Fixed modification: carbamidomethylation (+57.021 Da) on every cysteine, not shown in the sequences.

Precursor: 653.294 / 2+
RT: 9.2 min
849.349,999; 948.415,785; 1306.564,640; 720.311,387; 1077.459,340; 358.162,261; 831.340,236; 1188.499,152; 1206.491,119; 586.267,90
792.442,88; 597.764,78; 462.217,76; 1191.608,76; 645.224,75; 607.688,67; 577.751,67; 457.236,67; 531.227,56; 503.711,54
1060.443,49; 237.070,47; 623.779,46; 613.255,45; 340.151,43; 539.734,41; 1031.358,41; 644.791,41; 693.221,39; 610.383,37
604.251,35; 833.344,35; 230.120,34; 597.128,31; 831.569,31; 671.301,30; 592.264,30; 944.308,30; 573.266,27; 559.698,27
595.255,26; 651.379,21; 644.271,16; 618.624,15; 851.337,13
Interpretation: VEEVEEEEGEK - 99%
Molecular formula: C53H84N12O26; Monoisotopic mass: 1304.5620 Da; Intensity explained: 65%; Cleavages seen: 6 of 10; Residues whose order the peaks leave open: E8-K11
Peak annotations:
- 462.217: y4
- 720.311: y6
- 849.349: y7
- 948.415: y8
- 1077.459: y9
- 1206.491: y10
- 358.162: b3
- 457.236: b4
- 586.267: b5
- 831.340: y7-18
- 1060.443: y9-17
- 1188.499: y10-18
- 340.151: b3-18
- 644.271: p-18^2+

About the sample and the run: The sample comes from Phytophthora nicotianae. The study asks which membrane proteins of Phytophthora parasitica zoospores could mediate environmental sensing, and whether they are polarized between flagella and cell body. Flagella and cell bodies were separated by vortexing, enriched for membrane proteins, gel-fractionated into bands and analysed by label-free LC-MS/MS in four biological replicates per fraction. Protein digestion was performed with trypsin. Note that the instrument was timsTOF Pro.